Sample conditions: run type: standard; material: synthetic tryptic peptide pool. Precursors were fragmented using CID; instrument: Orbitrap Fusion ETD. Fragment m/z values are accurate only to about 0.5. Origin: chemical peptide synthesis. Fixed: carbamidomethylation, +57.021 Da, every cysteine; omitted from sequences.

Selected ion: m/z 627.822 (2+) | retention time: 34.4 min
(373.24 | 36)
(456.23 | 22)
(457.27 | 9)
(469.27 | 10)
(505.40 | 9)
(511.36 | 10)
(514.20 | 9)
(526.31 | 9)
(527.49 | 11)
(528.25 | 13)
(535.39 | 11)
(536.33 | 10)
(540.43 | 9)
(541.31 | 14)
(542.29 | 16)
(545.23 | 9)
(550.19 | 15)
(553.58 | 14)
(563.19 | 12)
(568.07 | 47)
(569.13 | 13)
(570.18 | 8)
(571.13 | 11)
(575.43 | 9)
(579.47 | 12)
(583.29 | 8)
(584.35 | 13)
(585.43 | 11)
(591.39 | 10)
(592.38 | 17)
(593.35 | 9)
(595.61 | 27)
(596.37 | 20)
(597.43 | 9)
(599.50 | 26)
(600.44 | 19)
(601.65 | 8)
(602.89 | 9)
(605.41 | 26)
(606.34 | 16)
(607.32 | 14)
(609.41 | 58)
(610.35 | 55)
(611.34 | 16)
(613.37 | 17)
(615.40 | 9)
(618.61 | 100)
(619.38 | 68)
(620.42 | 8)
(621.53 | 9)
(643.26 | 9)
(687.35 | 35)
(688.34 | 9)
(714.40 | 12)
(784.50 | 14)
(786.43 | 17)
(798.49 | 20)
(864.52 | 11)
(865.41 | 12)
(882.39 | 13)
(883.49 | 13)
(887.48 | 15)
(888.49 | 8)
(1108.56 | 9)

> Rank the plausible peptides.
YGFTVSNIPEK, 99%

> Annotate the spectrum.
y3 at 373.24 | y6 at 687.35 | y7 at 786.43 | y8 at 887.48 | b8 at 882.39 | b10 at 1108.56 | y5-NH3 at 583.29 | b8-NH3 at 865.41 | b4 or y4-NH3 at 469.27 | precursor-H2O++ at 618.61 | y6 iso1 at 688.34 | y8 iso1 at 888.49

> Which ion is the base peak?
That's precursor-H2O++ at m/z 618.61, in other words the whole peptide after loss of water.

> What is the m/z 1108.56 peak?
The peak at m/z 1108.56 is assigned to b10, which represents the first 10 residues (YGFTVSNIPE), charge 1+.